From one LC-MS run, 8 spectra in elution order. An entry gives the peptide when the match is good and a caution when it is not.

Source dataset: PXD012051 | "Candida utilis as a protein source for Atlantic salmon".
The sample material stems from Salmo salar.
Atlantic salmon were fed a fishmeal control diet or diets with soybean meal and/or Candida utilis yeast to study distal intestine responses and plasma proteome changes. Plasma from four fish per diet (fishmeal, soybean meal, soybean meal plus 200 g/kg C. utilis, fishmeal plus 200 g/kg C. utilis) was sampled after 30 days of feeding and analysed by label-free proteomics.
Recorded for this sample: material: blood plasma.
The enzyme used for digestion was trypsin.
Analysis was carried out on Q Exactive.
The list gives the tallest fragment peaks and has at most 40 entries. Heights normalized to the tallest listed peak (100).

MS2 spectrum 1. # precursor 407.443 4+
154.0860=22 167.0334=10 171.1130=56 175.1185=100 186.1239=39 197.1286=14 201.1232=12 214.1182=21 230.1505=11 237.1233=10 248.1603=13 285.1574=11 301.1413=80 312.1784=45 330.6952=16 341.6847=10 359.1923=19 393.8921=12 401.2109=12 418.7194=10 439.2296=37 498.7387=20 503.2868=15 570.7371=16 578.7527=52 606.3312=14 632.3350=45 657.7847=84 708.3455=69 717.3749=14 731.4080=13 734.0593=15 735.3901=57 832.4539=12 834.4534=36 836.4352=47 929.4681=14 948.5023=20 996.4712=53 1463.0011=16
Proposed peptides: {"AAGLSAC[+57.0215]C[+57.0215]KED[-18.0106]AVHR": "likely", "AAGLSAC[+57.0215]C[+57.0215]KE[-18.0106]DAVHR": "long shot"}
The peaks do not settle the modification site.
Explained peaks for the leading candidate:
* 171.1130 = internal GL
* 175.1185 = y1
* 201.1232 = internal LS
* 312.1784 = y2
* 418.7194 = y7^2
* 498.7387 = y8^2
* 578.7527 = y9^2
* 657.7847 = y11^2
* 708.3455 = y6
* 836.4352 = y7
* 996.4712 = y8

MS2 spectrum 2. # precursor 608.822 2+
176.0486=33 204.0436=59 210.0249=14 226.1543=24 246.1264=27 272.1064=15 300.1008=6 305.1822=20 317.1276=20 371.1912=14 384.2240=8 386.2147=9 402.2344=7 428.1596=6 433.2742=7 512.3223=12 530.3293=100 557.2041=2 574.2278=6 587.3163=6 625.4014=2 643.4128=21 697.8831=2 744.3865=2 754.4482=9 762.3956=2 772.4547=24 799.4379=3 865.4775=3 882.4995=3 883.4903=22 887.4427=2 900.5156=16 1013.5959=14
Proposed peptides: {"[+43.0058]-C[+57.0215]LQEIPKGTK": "very likely"}
Elemental formula: C51H89N15O17S
Explained peaks:
* 176.0486 = a1
* 204.0436 = b1
* 226.1543 = internal PK
* 305.1822 = y3
* 317.1276 = b2
* 371.1912 = internal LQE
* 384.2240 = internal PKGT
* 428.1596 = b3-17
* 433.2742 = y4
* 512.3223 = y5-18
* 530.3293 = y5
* 557.2041 = b4-17
* 574.2278 = b4
* 625.4014 = y6-18
* 643.4128 = y6
* 754.4482 = y7-18
* 772.4547 = y7
* 882.4995 = y8-18
* 883.4903 = y8-17
* 900.5156 = y8
* 1013.5959 = y9

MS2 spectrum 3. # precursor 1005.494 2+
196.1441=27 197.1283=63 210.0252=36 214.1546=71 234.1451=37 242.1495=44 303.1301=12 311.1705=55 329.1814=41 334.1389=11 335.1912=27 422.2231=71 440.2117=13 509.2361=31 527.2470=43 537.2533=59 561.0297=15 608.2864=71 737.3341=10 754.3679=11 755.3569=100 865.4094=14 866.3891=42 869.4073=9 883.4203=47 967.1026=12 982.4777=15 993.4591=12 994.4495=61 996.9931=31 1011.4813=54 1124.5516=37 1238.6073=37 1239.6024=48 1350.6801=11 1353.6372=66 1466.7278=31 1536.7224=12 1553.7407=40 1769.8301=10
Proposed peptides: {"QLSQSLDNLQQFADSTSK": "near certain"}
Elemental formula: C84H136N24O33
Peptide ends: one end was not made by the enzyme
Explained peaks:
* 214.1546 = a2
* 234.1451 = y2
* 242.1495 = b2
* 303.1301 = internal SQS
* 311.1705 = b3-18
* 329.1814 = b3
* 334.1389 = internal FAD
* 335.1912 = y3
* 422.2231 = y4
* 440.2117 = b4-17
* 527.2470 = b5-17
* 537.2533 = y5
* 608.2864 = y6
* 737.3341 = y7-18
* 754.3679 = b7-18
* 755.3569 = y7
* 865.4094 = y8-18
* 866.3891 = y8-17
* 869.4073 = b8-17
* 883.4203 = y8
* 982.4777 = b9-17
* 993.4591 = y9-18
* 994.4495 = y9-17
* 996.9931 = precursor-17^2
* 1011.4813 = y9
* 1124.5516 = y10
* 1238.6073 = y11
* 1239.6024 = y11+i
* 1353.6372 = y12
* 1466.7278 = y13
* 1536.7224 = y14-17
* 1553.7407 = y14

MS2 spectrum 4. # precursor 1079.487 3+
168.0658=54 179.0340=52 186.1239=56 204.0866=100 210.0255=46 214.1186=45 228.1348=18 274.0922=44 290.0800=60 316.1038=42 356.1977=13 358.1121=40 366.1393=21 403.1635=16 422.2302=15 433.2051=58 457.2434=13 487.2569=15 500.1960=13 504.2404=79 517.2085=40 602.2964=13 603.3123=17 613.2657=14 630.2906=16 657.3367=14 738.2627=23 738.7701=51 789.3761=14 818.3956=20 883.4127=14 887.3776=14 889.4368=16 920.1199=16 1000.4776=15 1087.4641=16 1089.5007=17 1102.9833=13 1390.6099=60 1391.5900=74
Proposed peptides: {"C[+57.0215]EINIQDDVMTVNVNVGEDAEASQVAGGKDG selected as M+2": "long shot", "C[+57.0215]EINIQDDVMTVN[+0.9840]VNVGEDAEASQVAGGKDG selected as M+1": "long shot", "C[+57.0215]EINIQDDVMTVNVN[+0.9840]VGEDAEASQVAGGKDG selected as M+1": "long shot"}
Either deamidation, or the instrument picked a heavier isotope.
Taxon: Salmo salar
Explained peaks for the leading candidate:
* 228.1348 = internal VAG
* 290.0800 = b2
* 403.1635 = b3
* 433.2051 = y5
* 504.2404 = y6
* 517.2085 = b4
* 602.2964 = a5
* 603.3123 = y7
* 613.2657 = b5-17
* 630.2906 = b5
* 818.3956 = y9
* 889.4368 = y10
* 1000.4776 = y11-18
* 1087.4641 = b9
* 1089.5007 = y12
* 1390.6099 = y15

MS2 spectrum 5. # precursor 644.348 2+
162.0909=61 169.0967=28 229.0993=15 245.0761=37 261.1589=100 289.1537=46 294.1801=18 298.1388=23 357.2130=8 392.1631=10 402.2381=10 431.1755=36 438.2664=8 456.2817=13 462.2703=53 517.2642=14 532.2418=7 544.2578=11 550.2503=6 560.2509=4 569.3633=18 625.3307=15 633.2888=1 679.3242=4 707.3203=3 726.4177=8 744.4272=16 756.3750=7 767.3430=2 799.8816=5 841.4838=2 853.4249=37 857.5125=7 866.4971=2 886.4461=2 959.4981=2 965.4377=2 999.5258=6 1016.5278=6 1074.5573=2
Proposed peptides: {"[+26.0157]-VYLDKVLPAED": "very likely"}
Taxon: Salmo salar
Explained peaks:
* 169.0967 = internal PA
* 245.0761 = y2-18
* 261.1589 = a2
* 289.1537 = b2
* 298.1388 = internal PAE
* 357.2130 = internal LDK
* 402.2381 = b3
* 431.1755 = y4
* 456.2817 = internal LDKV
* 517.2642 = b4
* 544.2578 = y5
* 726.4177 = b6-18
* 744.4272 = b6
* 857.5125 = b7
* 886.4461 = y8
* 999.5258 = y9

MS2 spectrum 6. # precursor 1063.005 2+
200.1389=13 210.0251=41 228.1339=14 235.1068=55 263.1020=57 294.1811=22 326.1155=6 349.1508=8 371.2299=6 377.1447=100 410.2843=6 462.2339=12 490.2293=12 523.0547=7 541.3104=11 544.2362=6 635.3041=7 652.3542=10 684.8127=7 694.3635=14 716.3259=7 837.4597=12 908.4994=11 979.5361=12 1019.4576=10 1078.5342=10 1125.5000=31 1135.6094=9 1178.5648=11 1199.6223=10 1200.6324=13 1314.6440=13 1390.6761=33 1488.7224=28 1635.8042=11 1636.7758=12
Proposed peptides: {"DFNLFSSDGYAAK[+57.0215]NLMFK": "likely"}
Explained peaks:
* 200.1389 = internal NL-28
* 228.1339 = internal NL
* 235.1068 = a2
* 263.1020 = b2
* 294.1811 = y2
* 349.1508 = a3
* 377.1447 = b3
* 462.2339 = a4
* 490.2293 = b4
* 652.3542 = y5
* 837.4597 = y6
* 908.4994 = y7
* 979.5361 = y8
* 1199.6223 = y10
* 1200.6324 = y10+i
* 1314.6440 = y11
* 1488.7224 = y13

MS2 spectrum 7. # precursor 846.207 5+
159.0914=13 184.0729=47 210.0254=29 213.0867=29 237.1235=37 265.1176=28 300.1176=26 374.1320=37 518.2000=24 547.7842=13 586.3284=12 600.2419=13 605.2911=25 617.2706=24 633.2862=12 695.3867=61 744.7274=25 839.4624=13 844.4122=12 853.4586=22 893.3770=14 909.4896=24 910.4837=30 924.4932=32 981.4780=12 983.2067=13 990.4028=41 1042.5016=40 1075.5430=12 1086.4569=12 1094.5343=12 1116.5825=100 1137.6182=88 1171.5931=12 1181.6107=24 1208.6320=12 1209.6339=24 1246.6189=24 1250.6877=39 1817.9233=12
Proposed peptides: {"ASNNMVSGNDIPDSYGLMEPGMKPFWHLGGVASSFIMLR selected as M+1": "toss-up"}
Explained peaks:
* 159.0914 = Imm-W
* 300.1176 = internal PDS
* 374.1320 = internal SGND
* 518.2000 = b5
* 600.2419 = b6-17
* 617.2706 = b6
* 633.2862 = internal PDSYGL
* 853.4586 = y7
* 909.4896 = y16^2
* 924.4932 = y8
* 990.4028 = b10
* 1086.4569 = b11-17
* 1137.6182 = y11
* 1171.5931 = y21-18^2
* 1250.6877 = y12
* 1817.9233 = y16

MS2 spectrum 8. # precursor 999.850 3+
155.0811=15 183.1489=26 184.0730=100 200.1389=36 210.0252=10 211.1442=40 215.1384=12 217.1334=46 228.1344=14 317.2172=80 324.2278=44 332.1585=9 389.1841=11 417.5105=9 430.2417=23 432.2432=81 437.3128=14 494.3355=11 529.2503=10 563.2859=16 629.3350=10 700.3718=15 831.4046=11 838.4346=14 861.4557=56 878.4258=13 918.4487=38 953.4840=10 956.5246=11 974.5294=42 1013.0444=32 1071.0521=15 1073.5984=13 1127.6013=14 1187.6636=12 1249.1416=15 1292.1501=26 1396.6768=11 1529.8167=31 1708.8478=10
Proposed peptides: {"LGPFSNELDNPLREIDNVIGQLMN[+0.9840]GLK": "very likely"}
Elemental formula: C131H213N35O43S
Explained peaks:
* 317.2172 = y3
* 332.1585 = internal PFS
* 432.2432 = y4
* 563.2859 = y5
* 861.4557 = y8
* 974.5294 = y9
* 1013.0444 = y18^2
* 1073.5984 = y10
* 1292.1501 = y23^2